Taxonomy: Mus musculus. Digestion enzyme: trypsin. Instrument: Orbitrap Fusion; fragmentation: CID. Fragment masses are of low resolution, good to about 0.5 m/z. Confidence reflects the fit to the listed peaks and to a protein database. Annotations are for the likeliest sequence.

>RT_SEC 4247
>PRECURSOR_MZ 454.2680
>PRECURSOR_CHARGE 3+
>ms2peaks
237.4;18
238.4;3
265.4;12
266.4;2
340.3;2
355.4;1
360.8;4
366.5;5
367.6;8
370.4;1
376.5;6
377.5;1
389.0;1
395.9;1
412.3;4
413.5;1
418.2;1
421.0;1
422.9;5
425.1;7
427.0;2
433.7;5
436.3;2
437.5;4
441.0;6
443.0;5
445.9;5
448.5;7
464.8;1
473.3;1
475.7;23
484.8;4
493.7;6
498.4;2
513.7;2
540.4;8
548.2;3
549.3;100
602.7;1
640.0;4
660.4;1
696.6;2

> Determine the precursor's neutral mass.
1359.782 Da [(m/z − 1.00728) × 3].

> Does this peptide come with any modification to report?
Yes. What should be reported: a TMT 6/10/11-plex tag on K6 and a TMT 6/10/11-plex tag on K7.

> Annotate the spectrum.
y1 +K[TMT6plex] (376.5) | y2(2+) +K[TMT6plex] (367.6) | y4(2+) +TD (475.7) | y5(2+) +F (549.3) | b2 +TY (265.4) | b3 +F (412.3) | a2 (237.4) | y1+i (377.5) | b3+i (413.5)

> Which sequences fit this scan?
TYFTDK[TMT6plex]K[TMT6plex]
Reliability: 95%